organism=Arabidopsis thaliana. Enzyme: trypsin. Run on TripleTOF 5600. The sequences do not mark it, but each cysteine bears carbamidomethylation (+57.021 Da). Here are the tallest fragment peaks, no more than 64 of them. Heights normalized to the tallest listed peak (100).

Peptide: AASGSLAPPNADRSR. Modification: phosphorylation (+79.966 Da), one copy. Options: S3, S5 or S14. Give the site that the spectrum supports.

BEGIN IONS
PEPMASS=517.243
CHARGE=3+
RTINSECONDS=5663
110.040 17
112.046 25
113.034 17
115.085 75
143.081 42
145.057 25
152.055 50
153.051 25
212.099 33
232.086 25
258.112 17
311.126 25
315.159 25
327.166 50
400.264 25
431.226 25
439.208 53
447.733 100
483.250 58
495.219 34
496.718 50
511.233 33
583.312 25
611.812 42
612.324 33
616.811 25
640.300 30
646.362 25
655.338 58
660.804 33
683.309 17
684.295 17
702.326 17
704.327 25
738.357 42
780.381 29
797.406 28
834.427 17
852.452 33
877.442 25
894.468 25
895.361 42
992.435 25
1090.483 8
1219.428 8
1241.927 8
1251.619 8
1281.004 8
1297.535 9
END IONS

The modification is located at S14, i.e. AASGSLAPPNADRS(ph)R. S14 fits y8^2+ at 496.718, y7 at 895.361 and y8 at 992.435; the alternative, S5, fails to. The evidence from y8^2+ at 496.718, y12^2+ at 660.804 and y7 at 895.361 fits S14 and not S3.

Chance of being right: 99%
Fragment ions: 447.733: y8-H3PO4^2+, 115.085: a2, 483.250: y9-H3PO4^2+, 655.338: b8, 496.718: y8^2+, 143.081: b2, 611.812: y12-H3PO4^2+, 895.361: y7, 495.219: internal PPNAD, 511.233: p-H2O^3+, 212.099: b3-H2O, 660.804: y12^2+, 797.406: y7-H3PO4, 583.312: y11-H3PO4^2+, 704.327: y13^2+, 894.468: y8-H3PO4, 992.435: y8, 684.295: y5